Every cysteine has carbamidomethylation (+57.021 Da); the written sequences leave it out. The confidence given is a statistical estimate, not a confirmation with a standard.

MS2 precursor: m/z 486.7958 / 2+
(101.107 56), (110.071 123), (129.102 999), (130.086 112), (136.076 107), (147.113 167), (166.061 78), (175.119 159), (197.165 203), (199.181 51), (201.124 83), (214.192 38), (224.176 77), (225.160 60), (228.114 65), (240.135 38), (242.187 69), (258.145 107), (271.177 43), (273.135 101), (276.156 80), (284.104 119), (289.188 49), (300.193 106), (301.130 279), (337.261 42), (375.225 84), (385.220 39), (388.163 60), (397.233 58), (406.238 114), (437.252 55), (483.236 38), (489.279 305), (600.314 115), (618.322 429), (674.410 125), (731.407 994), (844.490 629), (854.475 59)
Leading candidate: KLIESNLR
Match confidence: 99%
Formula: C42H77N13O13
Calculated monoisotopic mass: 971.5764 Da
Mass error: +0.7 ppm
Explained intensity: 47%
Species: Fusobacterium nucleatum
Observed mass: 971.577 Da
Residues the ladder does not order: S5-L7
Interpreted peaks:
(101.107 56) "a1+", (110.071 123) "?", (129.102 999) "?", (130.086 112) "?", (136.076 107) "?", (147.113 167) "?", (166.061 78) "?", (175.119 159) "y1+", (197.165 203) "?", (199.181 51) "?", (201.124 83) "?", (214.192 38) "a2+", (224.176 77) "b2-H2O+", (225.160 60) "b2-NH3+", (228.114 65) "?", (240.135 38) "?", (242.187 69) "b2+", (258.145 107) "?", (271.177 43) "y2-NH3+", (273.135 101) "?", (276.156 80) "?", (284.104 119) "?", (289.188 49) "?", (300.193 106) "?", (301.130 279) "?", (337.261 42) "b3-H2O+", (375.225 84) "?", (385.220 39) "y3-NH3+", (388.163 60) "?", (397.233 58) "?", (406.238 114) "?", (437.252 55) "?", (483.236 38) "?", (489.279 305) "y4+", (600.314 115) "y5-H2O+", (618.322 429) "y5+", (674.410 125) "?", (731.407 994) "y6+", (844.490 629) "y7+", (854.475 59) "?"

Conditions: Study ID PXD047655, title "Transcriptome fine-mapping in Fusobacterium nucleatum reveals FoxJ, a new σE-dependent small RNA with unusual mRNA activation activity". The sample analysed here came from Fusobacterium nucleatum subsp. nucleatum ATCC 23726. Sample conditions: strain: ATCC 23726; material: cells; genome: NZ_CP028109.1. Proteins were proteolysed with trypsin. The peptide ions were fragmented by HCD; the mass spectrometer was Orbitrap Fusion.